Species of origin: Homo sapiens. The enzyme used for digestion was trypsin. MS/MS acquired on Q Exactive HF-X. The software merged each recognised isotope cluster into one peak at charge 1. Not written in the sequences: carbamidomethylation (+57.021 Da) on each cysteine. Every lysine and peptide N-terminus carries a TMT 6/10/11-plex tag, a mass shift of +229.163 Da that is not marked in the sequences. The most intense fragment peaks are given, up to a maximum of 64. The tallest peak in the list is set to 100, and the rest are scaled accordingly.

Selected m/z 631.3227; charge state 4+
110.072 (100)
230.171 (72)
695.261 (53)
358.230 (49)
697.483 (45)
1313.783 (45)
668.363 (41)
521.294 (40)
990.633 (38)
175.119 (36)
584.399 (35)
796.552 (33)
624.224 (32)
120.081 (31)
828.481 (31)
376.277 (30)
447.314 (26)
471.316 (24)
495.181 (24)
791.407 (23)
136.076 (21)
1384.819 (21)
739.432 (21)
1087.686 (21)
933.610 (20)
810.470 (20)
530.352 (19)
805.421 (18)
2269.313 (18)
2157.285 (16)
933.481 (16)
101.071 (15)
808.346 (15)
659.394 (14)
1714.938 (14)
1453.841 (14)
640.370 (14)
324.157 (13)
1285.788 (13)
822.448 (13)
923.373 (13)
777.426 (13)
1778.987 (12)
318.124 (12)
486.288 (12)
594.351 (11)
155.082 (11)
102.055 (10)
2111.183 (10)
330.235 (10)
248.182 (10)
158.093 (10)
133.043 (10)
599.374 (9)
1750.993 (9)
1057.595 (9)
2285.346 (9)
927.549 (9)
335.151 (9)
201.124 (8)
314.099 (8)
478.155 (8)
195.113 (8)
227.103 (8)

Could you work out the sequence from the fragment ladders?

Precursor: m/z 631.3227; charge: 4+; neutral mass: 2521.262 Da.

y ladder from the C-terminus, baseline water + proton = 19.018:
y1 175.119: +156.101 = R
y2 335.151: +160.032 = C(+57.02)
y3 495.181: +160.030 = C(+57.02)
y4 624.224: +129.043 = E
y5 695.261: +71.037 = A
y6 808.346: +113.085 = L/I
y7 923.373: +115.027 = D
Whole peptide (MH+) minus the last y ion: 1598.90 = a gap that this step does not resolve

b series, N-terminal residue first, counted from a proton (1.007):
b1 358.230: +357.223 = Q with the terminal +229.16
b2 471.316: +113.086 = L/I
b3 584.399: +113.083 = L/I
b4 697.483: +113.084 = L/I
b5 796.552: +99.069 = V
b6 933.610: +137.058 = H
b7 990.633: +57.023 = G
b8 1087.686: +97.053 = P
b10 1313.783: +226.097 = a gap consistent with E + P
b11 1384.819: +71.036 = A
b 1714.938: +330.119 = a gap that this step does not resolve

The complement of y 923.373 lies 215.08 from b 1384.819: a gap consistent with N + T, or Q + S

The steps fix QLLLVHGP<226.097>A<215.08>DLAECCR, where a mass stands for residues that they leave open. L stands for leucine or isoleucine, which have the same mass.

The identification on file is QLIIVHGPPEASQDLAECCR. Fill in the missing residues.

The gap of 226.097 is PE, calculated 226.095.
The gap of 215.08 is SQ, calculated 215.091.
Calculated mass 2521.262 Da; observed 2521.262 Da.

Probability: 0.99
Annotated peaks:
101.071  imm(Q)
102.055  imm(E)
110.072  imm(H)
133.043  imm(C(cam))
155.082  int(GP)
158.093  y1-17
175.119  y1
195.113  int(PP)
227.103  int(PE)
230.171  cleaved tag
318.124  y2-17
324.157  int(PPE)
330.235  a1
335.151  y2
358.230  b1
471.316  b2
478.155  y3-17
495.181  y3
584.399  b3
624.224  y4
695.261  y5
697.483  b4
796.552  b5
808.346  y6
923.373  y7
933.610  b6
990.633  b7
1087.686  b8
1285.788  a10
1313.783  b10
1384.819  b11
1453.841  b12-18
1714.938  b14